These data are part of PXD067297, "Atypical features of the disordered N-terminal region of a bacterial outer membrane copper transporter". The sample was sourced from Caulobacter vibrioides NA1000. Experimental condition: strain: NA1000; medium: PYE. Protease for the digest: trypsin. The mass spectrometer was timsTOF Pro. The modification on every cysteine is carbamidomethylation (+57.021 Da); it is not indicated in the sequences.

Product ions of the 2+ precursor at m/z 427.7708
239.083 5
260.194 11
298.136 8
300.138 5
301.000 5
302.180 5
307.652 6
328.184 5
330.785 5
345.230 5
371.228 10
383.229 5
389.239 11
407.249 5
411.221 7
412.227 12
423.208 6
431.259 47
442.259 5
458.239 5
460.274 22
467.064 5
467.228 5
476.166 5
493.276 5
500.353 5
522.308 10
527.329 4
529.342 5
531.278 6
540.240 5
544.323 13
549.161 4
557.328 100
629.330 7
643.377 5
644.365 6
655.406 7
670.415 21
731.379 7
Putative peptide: ALLPAELK
Confidence in the match: 99%
Mods: none; Chemical formula: C40H71N9O11; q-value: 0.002; Organism: Caulobacter vibrioides; Specificity: one end was not made by the enzyme
Fragment ions: 260.194 = y2+, 298.136 = internal PAE, 371.228 = y3-H2O+, 389.239 = y3+, 411.221 = internal LPAE, 442.259 = y4-H2O+, 460.274 = y4+, 557.328 = y5+, 670.415 = y6+